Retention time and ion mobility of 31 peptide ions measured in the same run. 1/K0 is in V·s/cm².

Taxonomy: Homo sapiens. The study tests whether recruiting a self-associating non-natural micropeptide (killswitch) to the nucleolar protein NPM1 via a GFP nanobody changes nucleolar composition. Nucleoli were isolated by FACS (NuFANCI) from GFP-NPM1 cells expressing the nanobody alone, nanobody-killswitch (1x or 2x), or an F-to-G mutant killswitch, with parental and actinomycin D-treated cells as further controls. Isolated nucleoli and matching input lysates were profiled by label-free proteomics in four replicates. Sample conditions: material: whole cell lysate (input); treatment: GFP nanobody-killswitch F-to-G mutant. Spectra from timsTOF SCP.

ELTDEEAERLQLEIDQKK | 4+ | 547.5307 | 33.0 min | 0.823
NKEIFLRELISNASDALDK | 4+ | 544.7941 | 49.0 min | 0.816
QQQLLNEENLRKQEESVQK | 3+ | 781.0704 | 25.5 min | 0.988
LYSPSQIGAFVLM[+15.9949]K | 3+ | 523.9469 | 48.1 min | 0.828
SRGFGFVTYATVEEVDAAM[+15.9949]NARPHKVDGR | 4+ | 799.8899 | 45.0 min | 0.998
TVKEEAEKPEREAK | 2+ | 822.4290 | 10.8 min | 1.063
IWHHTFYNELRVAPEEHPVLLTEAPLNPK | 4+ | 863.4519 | 41.5 min | 1.050
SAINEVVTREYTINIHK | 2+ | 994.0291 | 33.9 min | 1.217
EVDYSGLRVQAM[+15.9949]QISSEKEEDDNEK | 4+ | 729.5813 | 29.1 min | 0.976
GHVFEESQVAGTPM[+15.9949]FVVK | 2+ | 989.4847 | 35.1 min | 1.172
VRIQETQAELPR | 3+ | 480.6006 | 22.9 min | 0.781
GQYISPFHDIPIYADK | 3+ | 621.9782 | 42.5 min | 0.823
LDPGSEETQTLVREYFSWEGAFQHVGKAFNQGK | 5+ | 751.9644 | 57.8 min | 0.956
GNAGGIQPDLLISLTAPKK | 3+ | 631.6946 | 46.5 min | 0.900
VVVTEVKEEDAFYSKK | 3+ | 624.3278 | 25.5 min | 0.905
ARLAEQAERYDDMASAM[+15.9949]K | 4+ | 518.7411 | 27.5 min | 0.782
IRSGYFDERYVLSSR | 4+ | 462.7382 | 30.6 min | 0.775
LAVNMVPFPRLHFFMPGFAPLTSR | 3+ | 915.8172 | 61.5 min | 1.033
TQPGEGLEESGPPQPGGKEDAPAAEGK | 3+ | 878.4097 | 21.1 min | 0.972
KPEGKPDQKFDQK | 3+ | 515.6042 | 10.8 min | 0.781
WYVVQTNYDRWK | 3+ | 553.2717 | 35.9 min | 0.810
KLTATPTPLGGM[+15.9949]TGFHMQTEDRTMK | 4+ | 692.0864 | 29.9 min | 0.970
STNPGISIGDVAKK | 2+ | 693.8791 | 25.1 min | 0.991
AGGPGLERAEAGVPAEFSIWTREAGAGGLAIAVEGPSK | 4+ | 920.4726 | 53.1 min | 1.160
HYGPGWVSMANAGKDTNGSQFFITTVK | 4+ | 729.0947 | 43.9 min | 0.989
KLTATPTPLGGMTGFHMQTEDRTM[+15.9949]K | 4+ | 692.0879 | 34.0 min | 0.958
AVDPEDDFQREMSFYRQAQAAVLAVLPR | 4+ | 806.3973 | 62.2 min | 0.965
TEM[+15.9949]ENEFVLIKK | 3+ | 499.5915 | 34.5 min | 0.760
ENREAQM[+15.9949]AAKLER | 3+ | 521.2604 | 17.6 min | 0.839
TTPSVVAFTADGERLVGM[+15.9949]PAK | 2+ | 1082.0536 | 41.0 min | 1.357
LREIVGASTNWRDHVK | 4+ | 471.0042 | 23.8 min | 0.760